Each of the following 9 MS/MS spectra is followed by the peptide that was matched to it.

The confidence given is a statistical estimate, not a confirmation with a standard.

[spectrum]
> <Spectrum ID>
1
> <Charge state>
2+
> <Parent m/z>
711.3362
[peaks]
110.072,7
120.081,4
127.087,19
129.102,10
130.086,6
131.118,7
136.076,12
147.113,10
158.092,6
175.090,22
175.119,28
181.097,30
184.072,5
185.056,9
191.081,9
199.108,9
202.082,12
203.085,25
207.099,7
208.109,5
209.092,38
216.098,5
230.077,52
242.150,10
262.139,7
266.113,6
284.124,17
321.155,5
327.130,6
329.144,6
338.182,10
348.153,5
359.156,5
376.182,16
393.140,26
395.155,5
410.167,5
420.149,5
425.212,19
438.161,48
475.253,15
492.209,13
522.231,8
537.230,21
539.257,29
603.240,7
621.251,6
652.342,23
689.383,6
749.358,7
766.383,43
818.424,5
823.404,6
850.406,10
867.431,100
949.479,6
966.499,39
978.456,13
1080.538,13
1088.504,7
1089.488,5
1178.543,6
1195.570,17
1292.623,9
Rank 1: AMLQC[+57.0215]ETIVNDK (probable, 90%)
PTMs: carbamidomethylation on C5
Monoisotopic mass: 1420.6690 Da
Backbone bonds with an ion: 8 of 11
What each peak is:
| m/z | ion |
|---|---|
| 147.113 | y1 |
| 262.139 | y2 |
| 376.182 | y3 |
| 475.253 | y4 |
| 689.383 | y6 |
| 818.424 | y7 |
| 978.456 | y8 |
| 203.085 | b2 |
| 129.102 | y1-H2O |
| 130.086 | y1-NH3 |
| 359.156 | y3-NH3 |
| 1088.504 | y9-H2O |
| 1089.488 | y9-NH3 |
| 175.090 | a2 |

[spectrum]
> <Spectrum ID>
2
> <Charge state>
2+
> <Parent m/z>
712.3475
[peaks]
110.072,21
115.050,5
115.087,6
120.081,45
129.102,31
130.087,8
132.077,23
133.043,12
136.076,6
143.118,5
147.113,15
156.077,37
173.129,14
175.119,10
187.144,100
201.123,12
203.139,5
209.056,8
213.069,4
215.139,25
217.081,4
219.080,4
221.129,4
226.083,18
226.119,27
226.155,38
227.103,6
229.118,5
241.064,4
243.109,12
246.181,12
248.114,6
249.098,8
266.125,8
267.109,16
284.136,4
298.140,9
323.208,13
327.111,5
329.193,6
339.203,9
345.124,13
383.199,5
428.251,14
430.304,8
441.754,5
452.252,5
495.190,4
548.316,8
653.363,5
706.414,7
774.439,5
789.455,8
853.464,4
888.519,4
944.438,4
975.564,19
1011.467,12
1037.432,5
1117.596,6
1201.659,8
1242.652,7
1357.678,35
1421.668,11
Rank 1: NQNDVM[+15.9949]FEAIVK (probable, 90%)
PTMs: oxidation on M6
Monoisotopic mass: 1422.6813 Da
Backbone bonds with an ion: 5 of 11
What each peak is:
| m/z | ion |
|---|---|
| 147.113 | y1 |
| 246.181 | y2 |
| 430.304 | y4 |
| 706.414 | y6 |
| 243.109 | b2 |
| 129.102 | y1-H2O |
| 130.087 | y1-NH3 |
| 789.455 | y7-CH4SO |
| 888.519 | y8-CH4SO |
| 1117.596 | y10-CH4SO |
| 226.083 | b2-NH3 |
| 120.081 | imm(F) |

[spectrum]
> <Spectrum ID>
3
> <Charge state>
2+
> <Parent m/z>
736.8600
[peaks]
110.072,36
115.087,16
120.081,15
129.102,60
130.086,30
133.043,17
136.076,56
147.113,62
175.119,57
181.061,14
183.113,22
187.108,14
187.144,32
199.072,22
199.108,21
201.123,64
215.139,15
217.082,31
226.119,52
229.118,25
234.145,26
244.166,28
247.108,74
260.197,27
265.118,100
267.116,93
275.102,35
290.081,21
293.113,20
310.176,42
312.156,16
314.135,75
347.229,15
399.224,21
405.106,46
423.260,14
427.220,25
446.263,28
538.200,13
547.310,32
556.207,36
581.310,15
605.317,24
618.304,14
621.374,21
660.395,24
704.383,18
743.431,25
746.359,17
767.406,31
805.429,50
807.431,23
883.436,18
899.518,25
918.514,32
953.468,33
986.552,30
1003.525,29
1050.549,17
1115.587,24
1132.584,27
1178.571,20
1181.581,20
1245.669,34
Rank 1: EYESGVM[+15.9949]LTGELK picked at isotope +1 (probable, 90%)
PTMs: oxidation on M7
Monoisotopic mass: 1470.6912 Da
Backbone bonds with an ion: 8 of 12
What each peak is:
| m/z | ion |
|---|---|
| 147.113 | y1 |
| 260.197 | y2 |
| 446.263 | y4 |
| 547.310 | y5 |
| 660.395 | y6 |
| 807.431 | y7 |
| 1050.549 | y10 |
| 293.113 | b2 |
| 129.102 | y1-H2O |
| 130.086 | y1-NH3 |
| 743.431 | y7-CH4SO |
| 899.518 | y9-CH4SO |
| 986.552 | y10-CH4SO |
| 275.102 | b2-H2O |
| 265.118 | a2 |
| 136.076 | imm(Y) |

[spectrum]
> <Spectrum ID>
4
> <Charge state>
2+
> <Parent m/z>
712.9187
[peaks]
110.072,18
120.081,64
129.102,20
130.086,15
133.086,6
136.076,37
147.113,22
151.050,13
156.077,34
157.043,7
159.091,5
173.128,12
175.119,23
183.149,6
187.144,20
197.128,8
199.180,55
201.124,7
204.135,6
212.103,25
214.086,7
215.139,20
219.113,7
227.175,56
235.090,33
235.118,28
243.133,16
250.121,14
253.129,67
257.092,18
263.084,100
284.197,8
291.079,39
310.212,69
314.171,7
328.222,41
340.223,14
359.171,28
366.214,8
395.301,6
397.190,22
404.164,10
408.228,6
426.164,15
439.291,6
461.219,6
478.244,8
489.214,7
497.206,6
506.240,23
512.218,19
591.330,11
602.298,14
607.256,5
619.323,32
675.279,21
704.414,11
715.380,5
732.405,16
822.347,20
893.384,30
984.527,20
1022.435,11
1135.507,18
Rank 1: LLTLPNFFLLPH (secure, 99%)
PTMs: none
Monoisotopic mass: 1423.8228 Da
Backbone bonds with an ion: 6 of 11
What each peak is:
| m/z | ion |
|---|---|
| 156.077 | y1 |
| 253.129 | y2 |
| 366.214 | y3 |
| 984.527 | y8 |
| 227.175 | b2 |
| 328.222 | b3 |
| 235.118 | y2-H2O |
| 310.212 | b3-H2O |
| 199.180 | a2 |
| 359.171 | int PNF |
| 408.228 | int FFL |
| 506.240 | int PNFF |
| 619.323 | int PNFFL |
| 732.405 | int PNFFLL |
| 110.072 | imm(H) |
| 120.081 | imm(F) |

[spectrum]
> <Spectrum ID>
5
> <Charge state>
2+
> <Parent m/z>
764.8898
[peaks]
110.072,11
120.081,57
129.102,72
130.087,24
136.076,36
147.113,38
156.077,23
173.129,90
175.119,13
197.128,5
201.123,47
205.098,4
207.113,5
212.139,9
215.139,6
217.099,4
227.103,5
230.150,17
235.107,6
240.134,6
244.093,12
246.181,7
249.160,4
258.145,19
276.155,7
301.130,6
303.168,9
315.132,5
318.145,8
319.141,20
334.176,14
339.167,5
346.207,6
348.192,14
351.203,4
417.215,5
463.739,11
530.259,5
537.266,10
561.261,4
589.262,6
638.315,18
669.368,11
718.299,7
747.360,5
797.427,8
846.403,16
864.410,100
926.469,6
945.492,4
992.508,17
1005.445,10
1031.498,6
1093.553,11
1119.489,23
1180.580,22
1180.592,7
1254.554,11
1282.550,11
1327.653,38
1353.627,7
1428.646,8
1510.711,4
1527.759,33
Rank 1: SIFSTKPETGGFEK picked at isotope +1 (secure, 99%)
PTMs: none
Monoisotopic mass: 1526.7617 Da
Backbone bonds with an ion: 9 of 13
What each peak is:
| m/z | ion |
|---|---|
| 147.113 | y1 |
| 276.155 | y2 |
| 537.266 | y5 |
| 638.315 | y6 |
| 864.410 | y8 |
| 992.508 | y9 |
| 1093.553 | y10 |
| 1180.580 | y11 |
| 1327.653 | y12 |
| 201.123 | b2 |
| 348.192 | b3 |
| 129.102 | y1-H2O |
| 130.087 | y1-NH3 |
| 258.145 | y2-H2O |
| 846.403 | y8-H2O |
| 417.215 | b4-H2O |
| 1031.498 | b10-NH3 |
| 173.129 | a2 |
| 205.098 | int GF |
| 207.113 | int FS-CO |
| 212.139 | int TK-H2O |
| 217.099 | int FS-H2O |
| 227.103 | int PE |
| 230.150 | int TK |
| 235.107 | int FS |
| 589.262 | int PETGGF |
| 120.081 | imm(F) |

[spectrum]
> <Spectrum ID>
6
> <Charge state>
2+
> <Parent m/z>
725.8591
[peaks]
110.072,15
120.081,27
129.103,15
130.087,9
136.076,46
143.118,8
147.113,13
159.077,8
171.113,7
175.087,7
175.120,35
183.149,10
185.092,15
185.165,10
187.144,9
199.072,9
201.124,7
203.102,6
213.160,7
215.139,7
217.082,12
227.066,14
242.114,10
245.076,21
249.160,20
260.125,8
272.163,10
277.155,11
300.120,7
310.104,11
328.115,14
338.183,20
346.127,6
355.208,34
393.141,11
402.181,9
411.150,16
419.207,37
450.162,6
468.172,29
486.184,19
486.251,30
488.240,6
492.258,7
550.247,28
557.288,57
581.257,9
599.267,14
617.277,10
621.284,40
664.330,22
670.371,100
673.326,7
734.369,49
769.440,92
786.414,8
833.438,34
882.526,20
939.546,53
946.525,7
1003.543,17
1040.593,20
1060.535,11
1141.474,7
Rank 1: EDTTGLVLAMPM[+15.9949]R picked at isotope +1 (probable, 90%) or EDTTGLVLAMP[+15.9949]MR picked at isotope +1 (outside chance, 5%)
The fragments leave the site open.
PTMs: oxidation on M12
Monoisotopic mass: 1448.7003 Da
Backbone bonds with an ion: 10 of 12
What each peak is for the leading candidate:
| m/z | ion |
|---|---|
| 175.120 | y1 |
| 419.207 | y3 |
| 550.247 | y4 |
| 621.284 | y5 |
| 734.369 | y6 |
| 833.438 | y7 |
| 946.525 | y8 |
| 1003.543 | y9 |
| 245.076 | b2 |
| 346.127 | b3 |
| 617.277 | b6 |
| 355.208 | y3-CH4SO |
| 402.181 | y3-NH3 |
| 486.251 | y4-CH4SO |
| 557.288 | y5-CH4SO |
| 670.371 | y6-CH4SO |
| 769.440 | y7-CH4SO |
| 882.526 | y8-CH4SO |
| 939.546 | y9-CH4SO |
| 1040.593 | y10-CH4SO |
| 227.066 | b2-H2O |
| 328.115 | b3-H2O |
| 486.184 | b5-H2O |
| 599.267 | b6-H2O |
| 217.082 | a2 |
| 242.114 | int TTG-H2O |
| 260.125 | int TTG |

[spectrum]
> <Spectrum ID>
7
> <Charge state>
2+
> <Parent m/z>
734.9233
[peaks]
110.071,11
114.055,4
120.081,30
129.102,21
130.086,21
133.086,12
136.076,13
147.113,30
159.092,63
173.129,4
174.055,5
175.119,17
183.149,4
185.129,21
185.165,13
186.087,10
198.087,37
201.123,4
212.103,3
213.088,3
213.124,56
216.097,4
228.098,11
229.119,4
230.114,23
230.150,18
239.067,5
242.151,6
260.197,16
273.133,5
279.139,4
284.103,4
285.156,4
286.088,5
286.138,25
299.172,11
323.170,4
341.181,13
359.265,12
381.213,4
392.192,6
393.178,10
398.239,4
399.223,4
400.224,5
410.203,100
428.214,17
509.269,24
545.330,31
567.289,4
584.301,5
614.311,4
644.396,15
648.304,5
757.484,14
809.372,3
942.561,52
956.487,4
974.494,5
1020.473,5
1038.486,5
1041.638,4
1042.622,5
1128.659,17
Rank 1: [+27.9949]-ALQSVGQIVGEVLK (probable, 90%)
PTMs: formylation on the N-terminus
Monoisotopic mass: 1467.8297 Da
Backbone bonds with an ion: 11 of 13
What each peak is:
| m/z | ion |
|---|---|
| 147.113 | y1 |
| 260.197 | y2 |
| 359.265 | y3 |
| 545.330 | y5 |
| 644.396 | y6 |
| 757.484 | y7 |
| 942.561 | y9 |
| 1041.638 | y10 |
| 1128.659 | y11 |
| 213.124 | b2 |
| 341.181 | b3 |
| 428.214 | b4 |
| 584.301 | b6 |
| 129.102 | y1-H2O |
| 130.086 | y1-NH3 |
| 323.170 | b3-H2O |
| 410.203 | b4-H2O |
| 509.269 | b5-H2O |
| 185.129 | a2 |
| 186.087 | int GQ |
| 198.087 | int QS-H2O |
| 201.123 | int EV-CO |
| 216.097 | int QS |
| 229.119 | int EV |
| 242.151 | int LQ |
| 285.156 | int VGQ |
| 286.138 | int VGE |
| 299.172 | int GQI |
| 398.239 | int VGQI |
| 399.223 | int IVGE |

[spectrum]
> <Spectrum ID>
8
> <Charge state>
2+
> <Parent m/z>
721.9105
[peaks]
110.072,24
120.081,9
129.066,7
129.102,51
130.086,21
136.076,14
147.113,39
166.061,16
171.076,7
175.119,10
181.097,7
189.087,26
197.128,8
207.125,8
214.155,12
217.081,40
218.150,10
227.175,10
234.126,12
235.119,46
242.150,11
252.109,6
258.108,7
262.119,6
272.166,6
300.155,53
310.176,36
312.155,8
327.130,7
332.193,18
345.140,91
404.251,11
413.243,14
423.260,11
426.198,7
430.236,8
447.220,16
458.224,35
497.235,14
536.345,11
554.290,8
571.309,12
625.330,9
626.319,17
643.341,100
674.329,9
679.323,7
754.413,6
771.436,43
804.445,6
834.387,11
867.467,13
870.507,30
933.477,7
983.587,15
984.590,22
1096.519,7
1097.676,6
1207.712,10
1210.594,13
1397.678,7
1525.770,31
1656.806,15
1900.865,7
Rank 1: SEQILVKPVDNAK picked at isotope +2 (secure, 99%)
PTMs: none
Monoisotopic mass: 1439.7984 Da
Backbone bonds with an ion: 10 of 12
What each peak is:
| m/z | ion |
|---|---|
| 147.113 | y1 |
| 218.150 | y2 |
| 332.193 | y3 |
| 447.220 | y4 |
| 643.341 | y6 |
| 771.436 | y7 |
| 870.507 | y8 |
| 983.587 | y9 |
| 217.081 | b2 |
| 345.140 | b3 |
| 458.224 | b4 |
| 571.309 | b5 |
| 129.102 | y1-H2O |
| 130.086 | y1-NH3 |
| 625.330 | y6-H2O |
| 626.319 | y6-NH3 |
| 754.413 | y7-NH3 |
| 1207.712 | y11-NH3 |
| 327.130 | b3-H2O |
| 189.087 | a2 |
| 197.128 | int PV |
| 214.155 | int QI-CO |
| 227.175 | int IL |
| 242.150 | int QI |
| 258.108 | int EQ |
| 312.155 | int PVD |
| 426.198 | int PVDN |
| 497.235 | int PVDNA |
| 984.590 | y9 isotope |

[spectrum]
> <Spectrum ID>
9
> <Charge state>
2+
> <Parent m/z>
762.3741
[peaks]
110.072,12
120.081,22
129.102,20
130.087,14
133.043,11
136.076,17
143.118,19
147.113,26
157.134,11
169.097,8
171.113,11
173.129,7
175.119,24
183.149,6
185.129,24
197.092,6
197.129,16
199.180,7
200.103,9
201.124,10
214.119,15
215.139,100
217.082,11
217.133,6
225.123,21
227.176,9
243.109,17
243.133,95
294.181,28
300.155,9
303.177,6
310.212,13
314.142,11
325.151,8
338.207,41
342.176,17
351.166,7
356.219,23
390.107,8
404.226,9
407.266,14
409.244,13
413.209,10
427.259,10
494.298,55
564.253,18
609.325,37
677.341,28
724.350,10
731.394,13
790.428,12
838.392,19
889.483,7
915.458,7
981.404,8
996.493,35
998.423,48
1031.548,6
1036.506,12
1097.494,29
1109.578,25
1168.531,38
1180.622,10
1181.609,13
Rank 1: ELIAVC[+57.0215]NDN[+0.9840]SLFK (secure, 99%)
PTMs: carbamidomethylation on C6 and deamidation on N9
Monoisotopic mass: 1522.7337 Da
Backbone bonds with an ion: 11 of 12
What each peak is:
| m/z | ion |
|---|---|
| 147.113 | y1 |
| 294.181 | y2 |
| 407.266 | y3 |
| 494.298 | y4 |
| 609.325 | y5 |
| 724.350 | y6 |
| 838.392 | y7 |
| 998.423 | y8 |
| 1097.494 | y9 |
| 1168.531 | y10 |
| 243.133 | b2 |
| 356.219 | b3 |
| 427.259 | b4 |
| 129.102 | y1-H2O |
| 130.087 | y1-NH3 |
| 981.404 | y8-NH3 |
| 225.123 | b2-H2O |
| 338.207 | b3-H2O |
| 409.244 | b4-H2O |
| 215.139 | a2 |
| 143.118 | int AV-CO |
| 157.134 | int IA-CO |
| 171.113 | int AV |
| 173.129 | int SL-CO |
| 185.129 | int IA |
| 199.180 | int LI-CO |
| 201.124 | int SL |
| 227.176 | int LI |
| 390.107 | int C[+57.0215]ND |
| 120.081 | imm(F) |
| 133.043 | imm(C(cam)) |

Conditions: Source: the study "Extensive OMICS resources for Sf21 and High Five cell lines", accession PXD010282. The study's record names Spodoptera frugiperda and Trichoplusia ni. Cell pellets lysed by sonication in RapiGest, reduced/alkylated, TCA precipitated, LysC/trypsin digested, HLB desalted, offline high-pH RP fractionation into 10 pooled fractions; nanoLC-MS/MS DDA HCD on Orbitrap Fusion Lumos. Digest: trypsin. Fragment peaks have been charge-reduced to 1+ wherever their charge could be determined.